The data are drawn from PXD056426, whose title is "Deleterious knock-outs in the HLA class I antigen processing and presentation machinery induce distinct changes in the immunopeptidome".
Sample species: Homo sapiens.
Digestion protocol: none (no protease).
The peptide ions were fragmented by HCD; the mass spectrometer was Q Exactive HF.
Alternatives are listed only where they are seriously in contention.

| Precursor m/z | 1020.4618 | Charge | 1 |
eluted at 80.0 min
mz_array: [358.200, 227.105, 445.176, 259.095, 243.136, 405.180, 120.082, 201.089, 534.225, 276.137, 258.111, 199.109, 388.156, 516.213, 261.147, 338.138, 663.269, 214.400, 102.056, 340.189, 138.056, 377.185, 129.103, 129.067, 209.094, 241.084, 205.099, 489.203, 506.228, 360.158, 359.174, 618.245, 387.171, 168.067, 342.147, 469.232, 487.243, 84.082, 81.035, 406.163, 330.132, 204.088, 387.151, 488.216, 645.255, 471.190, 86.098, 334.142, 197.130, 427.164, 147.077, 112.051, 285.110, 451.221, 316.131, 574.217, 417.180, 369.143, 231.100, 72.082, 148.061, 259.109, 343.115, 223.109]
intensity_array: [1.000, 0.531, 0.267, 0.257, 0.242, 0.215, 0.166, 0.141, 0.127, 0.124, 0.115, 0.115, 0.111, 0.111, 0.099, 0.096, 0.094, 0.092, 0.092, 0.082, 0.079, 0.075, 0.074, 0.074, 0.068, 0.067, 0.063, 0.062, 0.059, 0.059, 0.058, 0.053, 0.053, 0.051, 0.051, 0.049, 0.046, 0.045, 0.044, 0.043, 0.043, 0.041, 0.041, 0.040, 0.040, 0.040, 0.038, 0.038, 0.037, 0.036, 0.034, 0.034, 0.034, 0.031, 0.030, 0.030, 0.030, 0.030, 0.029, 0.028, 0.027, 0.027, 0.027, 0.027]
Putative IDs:
- EEFGAEPEL (prob. 99%)
Formula: C45H65N9O18 | Monoisotopic mass: 1019.4448 Da | Intensity explained: 72% | Backbone bonds with an ion: 5 of 8 | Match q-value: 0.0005 | From protein: Galactokinase (GALK1, P51570) | Residues the ladder does not order: G4-A5, E8-L9
Ions assigned:
86.098	imm(L/I)
102.056	a1
120.082	imm(F)
129.067	GA internal
199.109	EP-CO internal
201.089	AE internal
205.099	FG internal
209.094	EP-H2O internal
227.105	EP internal
231.100	a2
243.136	y2-H2O
258.111	GAE internal
259.095	b2
259.109	GAE internal 13C
261.147	y2
276.137	FGA internal
316.131	EFG-H2O internal
334.142	EFG internal
340.189	y3-H2O
358.200	y3
405.180	EFGA internal
406.163	b3
445.176	b4-H2O
469.232	y4-H2O
487.243	y4
506.228	a5
516.213	b5-H2O
534.225	b5
645.255	b6-H2O
663.269	b6